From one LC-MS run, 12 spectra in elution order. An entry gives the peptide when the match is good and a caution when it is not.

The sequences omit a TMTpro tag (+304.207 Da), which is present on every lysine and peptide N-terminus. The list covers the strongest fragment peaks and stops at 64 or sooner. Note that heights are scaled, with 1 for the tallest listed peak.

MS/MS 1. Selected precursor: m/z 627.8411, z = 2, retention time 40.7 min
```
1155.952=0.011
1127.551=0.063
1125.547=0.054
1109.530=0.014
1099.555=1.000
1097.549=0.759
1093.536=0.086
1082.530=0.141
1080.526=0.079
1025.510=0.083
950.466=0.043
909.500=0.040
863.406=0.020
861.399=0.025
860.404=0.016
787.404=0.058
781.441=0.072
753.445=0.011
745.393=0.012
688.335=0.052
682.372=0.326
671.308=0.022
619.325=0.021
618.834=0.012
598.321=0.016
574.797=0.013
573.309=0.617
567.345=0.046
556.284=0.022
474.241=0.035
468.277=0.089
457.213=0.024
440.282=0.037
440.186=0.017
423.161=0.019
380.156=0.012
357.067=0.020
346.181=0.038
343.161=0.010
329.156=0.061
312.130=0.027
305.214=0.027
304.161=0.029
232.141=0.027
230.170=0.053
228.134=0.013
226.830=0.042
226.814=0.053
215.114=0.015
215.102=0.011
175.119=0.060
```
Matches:
  YVDVQNGR: 99%
Explained intensity: 39%; Protein match: Uncharacterized protein (Bd3518, Q6MHM3); Measured neutral mass: 1253.668 Da; Stretches of unproven order: none
Assignments:
573.309 → y5
682.372 → b3
468.277 → b1
781.441 → b4
329.156 → y3-NH3
175.119 → y1
787.404 → y7
688.335 → y6
567.345 → b2
909.500 → b5
346.181 → y3
440.282 → a1
474.241 → y4
305.214 → whole tag
232.141 → y2
457.213 → y4-NH3
556.284 → y5-NH3
671.308 → y6-NH3
619.325 → precursor-NH3^2
215.114 → y2-NH3
618.834 → precursor-H2O^2
753.445 → a4
343.161 → internal DVQ

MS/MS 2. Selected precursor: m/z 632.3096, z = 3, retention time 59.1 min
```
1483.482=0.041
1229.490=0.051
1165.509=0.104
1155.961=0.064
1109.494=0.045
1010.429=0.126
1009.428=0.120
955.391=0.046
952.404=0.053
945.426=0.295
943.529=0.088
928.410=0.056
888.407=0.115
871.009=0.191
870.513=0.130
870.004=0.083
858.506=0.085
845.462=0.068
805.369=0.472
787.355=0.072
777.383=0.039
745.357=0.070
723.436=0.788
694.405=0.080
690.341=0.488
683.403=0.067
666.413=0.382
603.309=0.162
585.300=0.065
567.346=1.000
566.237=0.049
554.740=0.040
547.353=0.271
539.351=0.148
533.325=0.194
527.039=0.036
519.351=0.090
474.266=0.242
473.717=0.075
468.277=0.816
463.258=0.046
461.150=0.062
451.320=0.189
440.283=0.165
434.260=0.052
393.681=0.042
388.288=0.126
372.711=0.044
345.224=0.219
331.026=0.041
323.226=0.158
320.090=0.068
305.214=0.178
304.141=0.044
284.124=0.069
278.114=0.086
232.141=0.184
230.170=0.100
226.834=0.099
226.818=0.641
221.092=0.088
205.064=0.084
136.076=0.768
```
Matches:
  YVVGYGM[+15.9949]DSEELGR: 50%
  YVVGYGM[+15.9949]DSEEIGR: 50%
Measured neutral mass: 1893.907 Da
Assignments for the leading candidate:
567.346 → b2
468.277 → b1
723.436 → b4
136.076 → imm. Y
690.341 → y6
805.369 → y7
666.413 → b3
945.426 → y9-CH4SO
474.266 → y4
345.224 → y3
232.141 → y2
305.214 → whole tag
440.283 → a1
603.309 → y5
539.351 → a2
1010.429 → y9 isotope
1009.428 → y9
888.407 → y8-CH4SO
1165.509 → y11-CH4SO
221.092 → internal GY
943.529 → b6
278.114 → internal GYG
205.064 → internal GM[+15.9949]
787.355 → y7-H2O
320.090 → internal GM[+15.9949]D
585.300 → y5-H2O
461.150 → internal DSEE
952.404 → y8

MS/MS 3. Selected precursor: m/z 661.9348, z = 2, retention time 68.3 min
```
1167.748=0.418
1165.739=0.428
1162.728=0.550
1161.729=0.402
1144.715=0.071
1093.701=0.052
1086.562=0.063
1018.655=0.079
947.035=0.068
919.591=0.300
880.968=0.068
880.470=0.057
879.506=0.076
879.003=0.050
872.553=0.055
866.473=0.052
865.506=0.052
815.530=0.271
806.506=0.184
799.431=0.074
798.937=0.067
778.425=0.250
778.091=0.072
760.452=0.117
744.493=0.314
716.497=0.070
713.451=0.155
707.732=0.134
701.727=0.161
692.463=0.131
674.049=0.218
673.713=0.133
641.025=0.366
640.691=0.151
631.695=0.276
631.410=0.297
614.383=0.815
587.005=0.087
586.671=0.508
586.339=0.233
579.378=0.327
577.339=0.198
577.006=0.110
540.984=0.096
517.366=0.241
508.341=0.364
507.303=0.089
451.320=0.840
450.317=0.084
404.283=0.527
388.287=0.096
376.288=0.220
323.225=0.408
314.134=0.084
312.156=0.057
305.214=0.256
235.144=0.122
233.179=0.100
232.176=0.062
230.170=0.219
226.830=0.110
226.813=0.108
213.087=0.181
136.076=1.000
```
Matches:
  VLNLAGK: 99%
Explained intensity: 38%; Protein match: Heptosyltransferase (Bd2366, Q6MKM2); Measured neutral mass: 1321.855 Da; Stretches of unproven order: none
Assignments:
451.320 → y1
614.383 → b3-NH3
404.283 → b1
508.341 → y2
579.378 → y3
744.493 → b4
919.591 → y6
631.410 → b3
815.530 → b5
305.214 → whole tag
517.366 → b2
376.288 → a1
806.506 → y5
692.463 → y4
716.497 → a4
872.553 → b6

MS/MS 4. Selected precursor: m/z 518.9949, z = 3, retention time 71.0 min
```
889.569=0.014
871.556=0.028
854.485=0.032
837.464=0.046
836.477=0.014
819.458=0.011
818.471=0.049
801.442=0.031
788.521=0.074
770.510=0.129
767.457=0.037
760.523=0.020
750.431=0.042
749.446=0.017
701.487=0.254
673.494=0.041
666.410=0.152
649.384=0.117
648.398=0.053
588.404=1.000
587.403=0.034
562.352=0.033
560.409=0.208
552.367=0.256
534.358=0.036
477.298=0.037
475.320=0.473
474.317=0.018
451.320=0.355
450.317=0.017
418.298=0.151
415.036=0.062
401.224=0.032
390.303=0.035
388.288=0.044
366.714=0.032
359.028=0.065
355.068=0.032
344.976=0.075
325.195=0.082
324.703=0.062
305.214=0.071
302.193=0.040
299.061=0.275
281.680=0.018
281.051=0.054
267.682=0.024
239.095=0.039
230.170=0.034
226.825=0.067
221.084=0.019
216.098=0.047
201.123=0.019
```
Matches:
  LGLLSTNTK: 99%
Explained intensity: 78%; Protein match: Uncharacterized protein (Bd0674, Q6MQ13); Measured neutral mass: 1553.963 Da; Stretches of unproven order: none
Assignments:
588.404 → b3
475.320 → b2
451.320 → y1
552.367 → y2
701.487 → b4
560.409 → a3
666.410 → y3
418.298 → b1
770.510 → b5-H2O
649.384 → y3-NH3
325.195 → y3-NH3^2
788.521 → b5
305.214 → whole tag
324.703 → y3-H2O^2
648.398 → y3-H2O
216.098 → internal TN
837.464 → y5-NH3
750.431 → y4-NH3
673.494 → a4
767.457 → y4
534.358 → y2-H2O
390.303 → a1
854.485 → y5
871.556 → b6-H2O
267.682 → y2-H2O^2
760.523 → a5
201.123 → internal LS
749.446 → y4-H2O
836.477 → y5-H2O
889.569 → b6

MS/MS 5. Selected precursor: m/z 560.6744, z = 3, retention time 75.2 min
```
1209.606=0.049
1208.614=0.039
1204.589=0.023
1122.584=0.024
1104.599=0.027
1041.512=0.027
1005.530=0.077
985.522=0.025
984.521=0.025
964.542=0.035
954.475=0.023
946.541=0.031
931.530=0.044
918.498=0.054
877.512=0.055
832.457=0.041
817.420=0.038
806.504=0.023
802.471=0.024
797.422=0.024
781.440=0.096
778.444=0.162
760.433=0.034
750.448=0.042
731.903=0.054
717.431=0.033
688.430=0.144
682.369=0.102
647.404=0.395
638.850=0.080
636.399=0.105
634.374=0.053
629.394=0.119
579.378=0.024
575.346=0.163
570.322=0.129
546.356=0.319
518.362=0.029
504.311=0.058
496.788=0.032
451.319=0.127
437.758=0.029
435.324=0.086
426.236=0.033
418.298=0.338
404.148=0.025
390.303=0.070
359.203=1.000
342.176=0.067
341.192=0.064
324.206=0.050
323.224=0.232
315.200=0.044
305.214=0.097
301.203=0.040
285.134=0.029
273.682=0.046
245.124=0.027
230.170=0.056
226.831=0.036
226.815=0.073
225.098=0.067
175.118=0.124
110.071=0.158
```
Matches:
  AQALWGLGQK: 90%
Explained intensity: 14%; Protein match: Uncharacterized protein (Bd2492, Q6MKB3); Measured neutral mass: 1679.001 Da; Stretches of unproven order: A1-Q2
Assignments:
575.346 → b3
688.430 → b4
451.319 → y1
636.399 → y3
305.214 → whole tag
504.311 → b2
931.530 → b6
579.378 → y2
806.504 → y5

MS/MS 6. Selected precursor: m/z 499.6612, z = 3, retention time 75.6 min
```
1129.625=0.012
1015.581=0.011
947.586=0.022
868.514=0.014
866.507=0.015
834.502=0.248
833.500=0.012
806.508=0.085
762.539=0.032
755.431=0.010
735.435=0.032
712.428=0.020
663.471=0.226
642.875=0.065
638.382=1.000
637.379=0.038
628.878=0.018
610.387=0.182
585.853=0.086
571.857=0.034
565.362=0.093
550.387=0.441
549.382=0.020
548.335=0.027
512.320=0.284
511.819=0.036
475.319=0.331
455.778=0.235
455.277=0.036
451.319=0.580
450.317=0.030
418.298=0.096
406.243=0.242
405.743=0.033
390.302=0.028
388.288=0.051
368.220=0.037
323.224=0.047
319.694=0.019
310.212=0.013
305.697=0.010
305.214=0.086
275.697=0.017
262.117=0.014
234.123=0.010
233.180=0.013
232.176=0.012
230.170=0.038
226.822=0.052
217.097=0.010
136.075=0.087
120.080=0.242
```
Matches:
  IGYPVIVK: 99%
Explained intensity: 65%; Protein match: Pyruvate carboxylase (Bd3578, Q6MHG7); Measured neutral mass: 1495.962 Da; Stretches of unproven order: none
Assignments:
638.382 → b3
451.319 → y1
550.387 → y2
475.319 → b2
834.502 → b5
663.471 → y3
610.387 → a3
418.298 → b1
136.075 → imm. Y
305.214 → whole tag
806.508 → a5
762.539 → y4
735.435 → b4
390.302 → a1
947.586 → b6
275.697 → y2^2
310.212 → internal PVI

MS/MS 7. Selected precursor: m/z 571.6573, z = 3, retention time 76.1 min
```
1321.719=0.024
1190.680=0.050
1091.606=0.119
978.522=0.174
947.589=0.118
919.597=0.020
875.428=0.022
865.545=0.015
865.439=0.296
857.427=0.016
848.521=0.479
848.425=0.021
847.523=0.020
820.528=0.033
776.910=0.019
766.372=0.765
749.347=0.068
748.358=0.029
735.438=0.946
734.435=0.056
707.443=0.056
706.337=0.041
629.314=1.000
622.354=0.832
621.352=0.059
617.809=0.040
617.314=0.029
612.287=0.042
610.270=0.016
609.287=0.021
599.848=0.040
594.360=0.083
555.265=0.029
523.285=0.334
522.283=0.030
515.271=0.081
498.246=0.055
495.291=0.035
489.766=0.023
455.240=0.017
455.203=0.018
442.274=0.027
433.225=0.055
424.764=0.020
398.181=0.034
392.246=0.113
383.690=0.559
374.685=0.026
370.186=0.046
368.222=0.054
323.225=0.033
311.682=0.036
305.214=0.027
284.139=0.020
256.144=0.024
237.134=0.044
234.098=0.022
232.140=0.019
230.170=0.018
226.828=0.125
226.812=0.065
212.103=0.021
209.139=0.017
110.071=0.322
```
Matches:
  SMVLLVHGGPWGR: 99%
Explained intensity: 88%; Protein match: Dipeptidyl anminopeptidase (Bd2519, Q6MK90); Measured neutral mass: 1711.950 Da; Stretches of unproven order: P10-W11, G12-R13
Assignments:
629.314 → y6
735.438 → b4
622.354 → b3
766.372 → y7
383.690 → y7^2
848.521 → b5
523.285 → b2
110.071 → imm. H
865.439 → y8
978.522 → y9
1091.606 → y10
947.589 → b6
392.246 → b1
594.360 → a3
515.271 → y4
749.347 → y7-NH3
707.443 → a4
433.225 → y8^2
498.246 → y4-NH3
1190.680 → y11
237.134 → internal VH
612.287 → y6-NH3
599.848 → b9^2
495.291 → a2
398.181 → internal GGPW
820.528 → a5
555.265 → y5-NH3
305.214 → whole tag
1321.719 → y12
256.144 → internal PW-CO
489.766 → y9^2
212.103 → internal GGP
284.139 → internal PW
919.597 → a6
232.140 → y2
209.139 → internal VH-CO

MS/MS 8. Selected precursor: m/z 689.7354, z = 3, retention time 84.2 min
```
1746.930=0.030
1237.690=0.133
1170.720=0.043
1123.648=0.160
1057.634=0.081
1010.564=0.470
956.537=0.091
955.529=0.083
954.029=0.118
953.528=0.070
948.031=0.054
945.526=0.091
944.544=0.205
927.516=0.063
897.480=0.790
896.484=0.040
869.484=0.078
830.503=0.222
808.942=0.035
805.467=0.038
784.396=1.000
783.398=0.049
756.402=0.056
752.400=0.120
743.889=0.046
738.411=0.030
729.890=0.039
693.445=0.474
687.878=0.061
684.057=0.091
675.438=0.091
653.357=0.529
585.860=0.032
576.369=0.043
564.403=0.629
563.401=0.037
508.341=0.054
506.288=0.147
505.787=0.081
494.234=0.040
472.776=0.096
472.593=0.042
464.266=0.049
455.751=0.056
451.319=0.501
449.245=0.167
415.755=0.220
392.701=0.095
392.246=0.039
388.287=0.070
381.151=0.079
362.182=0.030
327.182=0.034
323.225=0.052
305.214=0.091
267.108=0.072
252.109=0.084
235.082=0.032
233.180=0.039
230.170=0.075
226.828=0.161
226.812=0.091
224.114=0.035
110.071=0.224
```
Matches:
  SNFMILINHELK: 99%
Explained intensity: 79%; Protein match: histidine kinase (asgA, Q6MI65); Measured neutral mass: 2066.184 Da; Stretches of unproven order: none
Assignments:
784.396 → b4
897.480 → b5
564.403 → y2
653.357 → b3
451.319 → y1
693.445 → y3
1010.564 → b6
110.071 → imm. H
830.503 → y4
415.755 → y4^2
944.544 → y5
1123.648 → b7
506.288 → b2
1237.690 → b8
752.400 → b10^2
472.776 → y5^2
675.438 → y3-H2O
305.214 → whole tag
684.057 → precursor-NH3^3
252.109 → internal NH
1057.634 → y6
381.151 → internal NHE
869.484 → a5
267.108 → internal HE
927.516 → y5-NH3
687.878 → b9^2
756.402 → a4
464.266 → y5-NH3^2
743.889 → b10-NH3^2
1170.720 → y7
494.234 → internal INHE
392.246 → b1
224.114 → internal NH-CO
808.942 → b11^2
585.860 → y7^2

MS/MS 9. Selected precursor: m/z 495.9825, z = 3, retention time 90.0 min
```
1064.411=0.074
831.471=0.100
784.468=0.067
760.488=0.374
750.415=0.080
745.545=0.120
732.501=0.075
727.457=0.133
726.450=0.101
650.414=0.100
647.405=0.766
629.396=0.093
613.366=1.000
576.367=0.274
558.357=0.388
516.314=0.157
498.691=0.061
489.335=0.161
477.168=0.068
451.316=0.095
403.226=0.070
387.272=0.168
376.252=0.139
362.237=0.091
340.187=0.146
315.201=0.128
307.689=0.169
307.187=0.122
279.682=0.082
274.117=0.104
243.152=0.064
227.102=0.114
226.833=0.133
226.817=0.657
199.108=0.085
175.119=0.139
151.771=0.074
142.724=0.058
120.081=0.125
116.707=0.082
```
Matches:
  ALSALIPELVR: 99%
Explained intensity: 60%; Protein match: Zinc protease (Bd3869, Q6MGQ5); Measured neutral mass: 1484.926 Da; Stretches of unproven order: L9-V10
Assignments:
613.366 → y5
647.405 → b4
558.357 → b3-H2O
760.488 → b5
576.367 → b3
387.272 → y3
489.335 → b2
516.314 → y4
340.187 → internal IPE
175.119 → y1
376.252 → b1
307.187 → y5^2
227.102 → internal PE
726.450 → y6
629.396 → b4-H2O
199.108 → internal PE-CO

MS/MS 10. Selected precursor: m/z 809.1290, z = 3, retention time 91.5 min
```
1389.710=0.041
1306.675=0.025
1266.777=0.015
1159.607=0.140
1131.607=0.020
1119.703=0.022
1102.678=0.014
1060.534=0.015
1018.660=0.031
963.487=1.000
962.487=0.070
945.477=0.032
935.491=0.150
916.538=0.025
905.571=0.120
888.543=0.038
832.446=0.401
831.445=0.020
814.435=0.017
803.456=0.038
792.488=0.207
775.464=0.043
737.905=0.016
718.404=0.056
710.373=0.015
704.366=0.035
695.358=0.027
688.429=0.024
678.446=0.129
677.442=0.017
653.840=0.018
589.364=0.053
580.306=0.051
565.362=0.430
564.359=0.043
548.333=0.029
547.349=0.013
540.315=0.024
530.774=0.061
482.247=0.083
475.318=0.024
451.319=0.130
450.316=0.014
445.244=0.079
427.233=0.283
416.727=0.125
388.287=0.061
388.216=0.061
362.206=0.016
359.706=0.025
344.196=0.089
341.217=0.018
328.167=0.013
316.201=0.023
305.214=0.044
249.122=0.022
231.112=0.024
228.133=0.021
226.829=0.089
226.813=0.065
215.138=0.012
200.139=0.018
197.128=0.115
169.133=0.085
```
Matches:
  GLNEGGMPVFTLLNINK: 99%
Explained intensity: 75%; Protein match: Peptidase C1A papain C-terminal domain-containing protein (Bd0084, Q6MRJ5); Measured neutral mass: 2424.365 Da; Stretches of unproven order: G1-L2
Assignments:
963.487 → b7
565.362 → y2
832.446 → b6
792.488 → y4
935.491 → a7
1159.607 → b9
451.319 → y1
678.446 → y3
905.571 → y5
197.128 → internal PV
344.196 → internal PVF
169.133 → internal PV-CO
445.244 → internal PVFT
718.404 → b4
589.364 → b3
305.214 → whole tag
775.464 → y4-NH3
1389.710 → b11-H2O
888.543 → y5-NH3
803.456 → precursor-NH3^3
945.477 → b7-H2O
1018.660 → y6
548.333 → y2-NH3
1306.675 → b10
231.112 → internal FT-H2O
475.318 → b2
1119.703 → y7
249.122 → internal FT
228.133 → internal LN
1131.607 → a9
341.217 → internal LLN
200.139 → internal LN-CO
814.435 → b6-H2O
362.206 → internal FTL
1266.777 → y8
1060.534 → b8
1102.678 → y7-NH3
547.349 → y2-H2O
328.167 → internal MPV
215.138 → internal TL

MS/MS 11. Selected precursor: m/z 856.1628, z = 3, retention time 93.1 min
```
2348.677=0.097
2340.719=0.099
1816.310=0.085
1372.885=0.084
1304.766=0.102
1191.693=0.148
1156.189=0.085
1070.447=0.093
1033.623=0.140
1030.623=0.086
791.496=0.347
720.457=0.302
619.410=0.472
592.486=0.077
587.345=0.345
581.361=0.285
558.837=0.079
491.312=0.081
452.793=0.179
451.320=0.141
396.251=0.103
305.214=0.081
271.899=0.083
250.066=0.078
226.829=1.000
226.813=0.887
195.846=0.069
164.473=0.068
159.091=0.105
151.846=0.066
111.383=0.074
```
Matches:
  LYPLLETGLWENITPAK: 99%
Explained intensity: 36%; Protein match: Putative peptidoglycan-binding protein (Bd1358, Q6MNA2); Measured neutral mass: 2565.467 Da; Stretches of unproven order: L1-Y2, P3-L4, L5-E6, T7-G8, W10-I13, P15-A16
Assignments:
619.410 → y3
791.496 → b4
720.457 → y4
581.361 → b2
1191.693 → b8
451.320 → y1
1033.623 → b6
159.091 → imm. W
1304.766 → b9
305.214 → whole tag

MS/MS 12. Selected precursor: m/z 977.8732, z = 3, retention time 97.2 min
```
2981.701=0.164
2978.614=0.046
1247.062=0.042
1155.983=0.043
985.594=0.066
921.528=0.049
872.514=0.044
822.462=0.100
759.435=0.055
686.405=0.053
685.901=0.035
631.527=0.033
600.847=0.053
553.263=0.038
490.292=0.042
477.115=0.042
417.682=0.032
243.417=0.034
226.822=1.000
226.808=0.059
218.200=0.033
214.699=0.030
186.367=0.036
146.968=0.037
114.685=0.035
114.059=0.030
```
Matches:
  ANPTALLQSAVMMLQHVGENAK: 90%
Explained intensity: 16%; Protein match: 3-isopropylmalate dehydrogenase (leuB, Q6MNJ0); Measured neutral mass: 2930.598 Da; Stretches of unproven order: A1-N2, P3-A5, Q8-H16, G18-K22
Assignments:
822.462 → y5
985.594 → b7
759.435 → b5
921.528 → y6
872.514 → b6
490.292 → b2

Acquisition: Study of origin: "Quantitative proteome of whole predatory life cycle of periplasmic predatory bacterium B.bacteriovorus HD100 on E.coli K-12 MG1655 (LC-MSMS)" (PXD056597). Sample: Bdellovibrio bacteriovorus HD100. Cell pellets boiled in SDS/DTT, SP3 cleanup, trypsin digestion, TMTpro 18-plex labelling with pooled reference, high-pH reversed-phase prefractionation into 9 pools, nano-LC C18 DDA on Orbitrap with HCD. Digest: trypsin. Acquisition instrument: Orbitrap Fusion Lumos.